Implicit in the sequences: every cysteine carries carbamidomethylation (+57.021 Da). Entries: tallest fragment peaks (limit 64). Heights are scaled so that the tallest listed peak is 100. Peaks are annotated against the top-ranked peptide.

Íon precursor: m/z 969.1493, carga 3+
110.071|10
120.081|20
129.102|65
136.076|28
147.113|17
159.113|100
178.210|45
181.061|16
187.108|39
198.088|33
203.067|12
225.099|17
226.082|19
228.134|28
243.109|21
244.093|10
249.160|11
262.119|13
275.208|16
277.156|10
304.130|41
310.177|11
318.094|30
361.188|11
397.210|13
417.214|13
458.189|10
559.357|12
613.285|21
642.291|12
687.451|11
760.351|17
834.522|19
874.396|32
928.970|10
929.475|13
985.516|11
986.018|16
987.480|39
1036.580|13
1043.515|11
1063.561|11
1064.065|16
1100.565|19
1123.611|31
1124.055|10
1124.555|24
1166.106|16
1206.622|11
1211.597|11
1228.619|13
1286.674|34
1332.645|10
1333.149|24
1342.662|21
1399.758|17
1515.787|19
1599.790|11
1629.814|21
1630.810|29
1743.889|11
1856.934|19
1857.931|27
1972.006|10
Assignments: 147.11 = y(1), 275.21 = y(2), 559.36 = y(5), 687.45 = y(6), 834.52 = y(7), 1036.58 = y(9), 1123.61 = y(10), 1286.67 = y(11), 1399.76 = y(12), 1629.81 = y(14), 1856.93 = y(16), 928.97 = y(16)++, 985.52 = y(17)++, 1063.56 = y(19)++, 187.11 = b(2), 129.10 = y(1)-H2O, 159.11 = a(2), 244.09 = internal DAG, 262.12 = internal GFG, 318.09 = internal SDD, 361.19 = internal GFGV, 458.19 = internal NLDD, 120.08 = F immonium, 136.08 = Y immonium, 929.48 = y(16)++ 13C, 986.02 = y(17)++ 13C, 1064.07 = y(19)++ 13C, 1630.81 = y(14) 13C, 1857.93 = y(16) 13C
What it could be:
* SVSDDAGFGVINLDDLYSSDFKNAVKK with an M+1 precursor	probable
Modifications: none
Chemical formula: C128H198N32O45
Share of listed intensity explained: 51%
Backbone bonds with an ion: 14 of 26

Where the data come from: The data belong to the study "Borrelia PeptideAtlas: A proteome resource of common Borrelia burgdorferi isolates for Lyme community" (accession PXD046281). Taxonomy: Borreliella burgdorferi. Sample conditions: run type: fraction series; strain: B31-5A4; extract: total proteome, high pH reversed-phase fractionation; fraction: fraction 5.